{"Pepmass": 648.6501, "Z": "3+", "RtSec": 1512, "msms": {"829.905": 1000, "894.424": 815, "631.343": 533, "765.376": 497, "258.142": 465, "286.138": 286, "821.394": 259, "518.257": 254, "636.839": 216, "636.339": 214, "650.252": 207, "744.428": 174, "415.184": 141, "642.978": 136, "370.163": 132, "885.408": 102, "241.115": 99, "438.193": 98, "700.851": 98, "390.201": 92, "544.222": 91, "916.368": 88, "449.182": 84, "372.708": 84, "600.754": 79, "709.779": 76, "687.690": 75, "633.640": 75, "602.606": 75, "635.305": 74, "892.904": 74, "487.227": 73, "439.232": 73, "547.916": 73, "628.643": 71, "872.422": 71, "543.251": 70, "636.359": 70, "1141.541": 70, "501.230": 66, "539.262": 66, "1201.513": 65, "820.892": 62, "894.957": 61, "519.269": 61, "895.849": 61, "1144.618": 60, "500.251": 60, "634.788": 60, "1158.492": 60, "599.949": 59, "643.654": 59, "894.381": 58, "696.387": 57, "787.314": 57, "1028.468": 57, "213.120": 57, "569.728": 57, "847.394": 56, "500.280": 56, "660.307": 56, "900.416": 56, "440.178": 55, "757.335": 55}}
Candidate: [+57.0215]-VEEEEERNQILQNEK (high, 85%); alternatively none of these (very low, 15%)
Mods: carbamidomethylation on the N-terminus; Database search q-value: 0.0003; From protein: Myosin-10 (MYH10, P35580); Location: 931-945; Taxon: Homo sapiens; Precursor neutral mass: 1942.928 Da; Residues the ladder does not order: E6-Q9, N13-K15
Fragment matches:
ion	m/z
y13^2+	829.905
y14^2+	894.424
y5	631.343
y12^2+	765.376
a2	258.142
b2	286.138
y13-17^2+	821.394
y4	518.257
y10^2+ 13C	636.839
y10^2+	636.339
y6	744.428
b3	415.184
p-17^3+	642.978
y14-18^2+	885.408
y11^2+	700.851
y3	390.201
b4	544.222
b9^2+	600.754
y4-17	501.230
y13-18^2+	820.892
y4-18	500.251

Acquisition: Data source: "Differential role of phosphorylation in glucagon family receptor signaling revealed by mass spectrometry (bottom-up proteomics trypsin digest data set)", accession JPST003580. In terms of species, the sample is from Homo sapiens. Recorded for this sample: strain: FreeStyle 293-F; material: cells; treatment: vehicle (DMSO); time: 10 min. Enzyme: trypsin.